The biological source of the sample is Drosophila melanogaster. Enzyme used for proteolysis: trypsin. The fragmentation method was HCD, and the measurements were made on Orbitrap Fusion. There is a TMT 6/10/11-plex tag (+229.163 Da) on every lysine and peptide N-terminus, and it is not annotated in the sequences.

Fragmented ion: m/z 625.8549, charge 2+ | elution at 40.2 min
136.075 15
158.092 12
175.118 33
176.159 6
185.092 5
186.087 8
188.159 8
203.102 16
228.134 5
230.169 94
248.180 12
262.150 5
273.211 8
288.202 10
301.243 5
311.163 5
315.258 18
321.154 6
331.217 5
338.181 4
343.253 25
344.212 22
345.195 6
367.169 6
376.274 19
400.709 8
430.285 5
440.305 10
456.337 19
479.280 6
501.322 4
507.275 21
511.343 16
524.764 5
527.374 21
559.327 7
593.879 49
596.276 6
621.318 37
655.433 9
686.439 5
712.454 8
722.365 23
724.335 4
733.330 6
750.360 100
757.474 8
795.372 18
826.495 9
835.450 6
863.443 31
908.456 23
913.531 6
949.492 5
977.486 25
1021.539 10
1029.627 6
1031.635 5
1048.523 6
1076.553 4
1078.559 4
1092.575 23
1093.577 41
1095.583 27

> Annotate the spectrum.
  175.12 y1 +R
  338.18 y2 +Y
  596.28 y5 +GNS
  724.34 y6 +Q
  795.37 y7 +A
  908.46 y8 +L
  343.25 b1 +L
  456.34 b2 +L
  527.37 b3 +A
  655.43 b4 +Q
  712.45 b5 +G
  826.50 b6 +N
  913.53 b7 +S
  158.09 y1-NH3
  321.15 y2-NH3
  315.26 a1
  136.08 imm(Y)
  230.17 tag ion

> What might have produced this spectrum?
LLAQGNSYR
Reliability: 99%

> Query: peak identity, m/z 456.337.
The peak at m/z 456.337 belongs to b2, i.e. the first 2 residues (LL), charge 1+.